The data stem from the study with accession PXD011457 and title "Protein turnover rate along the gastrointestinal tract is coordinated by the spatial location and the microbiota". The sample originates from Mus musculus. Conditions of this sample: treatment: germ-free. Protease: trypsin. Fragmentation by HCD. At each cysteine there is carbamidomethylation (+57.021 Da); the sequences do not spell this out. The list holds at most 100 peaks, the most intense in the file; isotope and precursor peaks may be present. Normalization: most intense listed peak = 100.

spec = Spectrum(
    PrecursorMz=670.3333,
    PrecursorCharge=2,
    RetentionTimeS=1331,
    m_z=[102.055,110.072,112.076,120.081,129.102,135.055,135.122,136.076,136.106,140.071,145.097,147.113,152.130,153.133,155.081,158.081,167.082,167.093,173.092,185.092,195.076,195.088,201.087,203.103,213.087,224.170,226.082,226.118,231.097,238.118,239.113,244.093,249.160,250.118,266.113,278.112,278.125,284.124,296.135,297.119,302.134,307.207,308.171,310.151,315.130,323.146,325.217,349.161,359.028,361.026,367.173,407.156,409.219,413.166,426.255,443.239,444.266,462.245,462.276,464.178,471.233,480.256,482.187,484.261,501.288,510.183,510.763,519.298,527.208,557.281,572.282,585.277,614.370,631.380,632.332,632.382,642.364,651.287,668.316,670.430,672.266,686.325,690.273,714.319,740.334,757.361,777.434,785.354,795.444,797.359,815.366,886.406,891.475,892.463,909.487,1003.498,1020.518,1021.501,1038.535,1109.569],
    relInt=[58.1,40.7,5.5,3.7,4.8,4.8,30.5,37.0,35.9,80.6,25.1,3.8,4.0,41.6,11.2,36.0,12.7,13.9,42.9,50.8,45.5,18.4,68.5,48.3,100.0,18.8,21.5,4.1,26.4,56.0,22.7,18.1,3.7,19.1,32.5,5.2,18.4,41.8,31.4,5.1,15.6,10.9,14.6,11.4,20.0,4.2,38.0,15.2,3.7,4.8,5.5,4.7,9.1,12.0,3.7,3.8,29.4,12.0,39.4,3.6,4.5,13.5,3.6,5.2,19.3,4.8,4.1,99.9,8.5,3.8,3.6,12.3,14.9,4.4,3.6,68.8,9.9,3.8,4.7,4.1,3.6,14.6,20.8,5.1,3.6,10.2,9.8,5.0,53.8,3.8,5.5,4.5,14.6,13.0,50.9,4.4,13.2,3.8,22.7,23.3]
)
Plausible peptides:
1. ETAENYLGHTAK[Label:13C(6)]	0.99
Modifications: a heavy SILAC label on K12; Formula: C51[13C]6H88N16O21; Calculated monoisotopic mass: 1338.6511 Da; Error: +0.7 ppm; Explained intensity: 73%; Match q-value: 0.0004; Species: Mus musculus; Neutral mass: 1338.652 Da
Assignments: 102.06 [a1], 110.07 [immonium H], 135.12 [y1-H2O], 136.08 [immonium Y], 136.11 [y1-NH3], 145.10 [internal-TA-CO], 153.13 [y1], 155.08 [internal-TA-H2O], 167.09 [internal-GH-CO], 173.09 [internal-TA], 195.09 [internal-GH], 201.09 [internal-AE], 203.10 [a2], 213.09 [b2-H2O], 224.17 [y2], 226.08 [internal-EN-H2O], 231.10 [b2], 239.11 [internal-HT], 244.09 [internal-EN], 250.12 [internal-NY-CO], 278.11 [internal-NY], 278.13 [internal-GHT-H2O], 284.12 [b3-H2O], 296.14 [internal-GHT], 297.12 [internal-AEN-H2O], 302.13 [b3], 307.21 [y3-H2O], 308.17 [internal-LGH], 310.15 [internal-HTA], 315.13 [internal-AEN], 325.22 [y3], 367.17 [internal-GHTA], 407.16 [internal-ENY], 409.22 [internal-LGHT], 413.17 [b4-H2O], 444.27 [y4-H2O], 462.28 [y4], 471.23 [internal-YLGH], 501.29 [y5-H2O], 510.76 [y9-H2O(2+)], 519.30 [y5], 527.21 [b5-H2O], 614.37 [y6-H2O], 632.38 [y6], 690.27 [b6-H2O], 777.43 [y7-H2O], 795.44 [y7], 891.48 [y8-H2O], 892.46 [y8-NH3], 909.49 [y8], 1020.52 [y9-H2O], 1021.50 [y9-NH3], 1038.54 [y9], 1109.57 [y10]